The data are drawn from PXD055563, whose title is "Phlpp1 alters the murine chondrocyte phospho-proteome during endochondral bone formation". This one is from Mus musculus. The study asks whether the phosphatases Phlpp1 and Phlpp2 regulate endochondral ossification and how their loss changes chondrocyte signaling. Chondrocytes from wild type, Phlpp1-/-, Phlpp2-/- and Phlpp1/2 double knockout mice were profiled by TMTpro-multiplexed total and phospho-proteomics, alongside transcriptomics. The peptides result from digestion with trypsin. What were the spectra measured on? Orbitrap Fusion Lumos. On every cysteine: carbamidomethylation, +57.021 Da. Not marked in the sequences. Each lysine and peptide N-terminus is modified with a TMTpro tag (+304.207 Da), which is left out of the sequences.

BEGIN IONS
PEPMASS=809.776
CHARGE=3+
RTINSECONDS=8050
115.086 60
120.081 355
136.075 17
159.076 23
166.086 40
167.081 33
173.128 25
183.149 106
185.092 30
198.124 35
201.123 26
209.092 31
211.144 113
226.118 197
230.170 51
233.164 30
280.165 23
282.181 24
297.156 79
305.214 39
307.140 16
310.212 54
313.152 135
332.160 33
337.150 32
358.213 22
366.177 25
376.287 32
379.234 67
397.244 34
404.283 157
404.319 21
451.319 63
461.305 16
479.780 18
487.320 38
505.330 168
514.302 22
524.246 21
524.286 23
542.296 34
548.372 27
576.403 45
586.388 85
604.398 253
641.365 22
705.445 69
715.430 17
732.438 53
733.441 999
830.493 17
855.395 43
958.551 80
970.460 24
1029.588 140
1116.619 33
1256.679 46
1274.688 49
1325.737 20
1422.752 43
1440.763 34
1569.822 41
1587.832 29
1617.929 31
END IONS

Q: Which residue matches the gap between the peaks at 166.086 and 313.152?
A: Subtraction gives 147.066, which matches the residue mass of phenylalanine (F) (147.068).

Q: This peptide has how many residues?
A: The peptide has 20 residues.

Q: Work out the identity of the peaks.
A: {"166.086": "y1 +F", "313.152": "y2 +F", "404.283": "b1 +V", "505.330": "b2 +T", "604.398": "b3 +V", "733.441": "b4 +E", "830.493": "b5 +P", "958.551": "b6 +Q", "1029.588": "b7 +A", "1116.619": "b8 +S", "1274.688": "b10 +GT", "487.320": "b2-H2O", "586.388": "b3-H2O", "715.430": "b4-H2O", "1256.679": "b10-H2O", "1440.763": "b12-H2O", "1587.832": "b13-H2O", "376.287": "a1", "576.403": "a3", "705.445": "a4", "159.076": "internal AS", "167.081": "internal PS-H2O", "173.128": "internal TV-CO", "183.149": "internal PL-CO", "185.092": "internal PS", "198.124": "internal PQ-CO", "201.123": "internal TV", "211.144": "internal PL", "226.118": "internal PQ", "297.156": "internal PQA", "310.212": "internal PLV", "332.160": "internal PSF", "358.213": "internal FPL", "397.244": "internal PLVS", "542.296": "internal PSFPL", "641.365": "internal PSFPLV", "120.081": "immonium F", "305.214": "intact tag"}

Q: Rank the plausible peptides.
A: VTVEPQASGTPSFPLVSLFF
Confidence in the match: high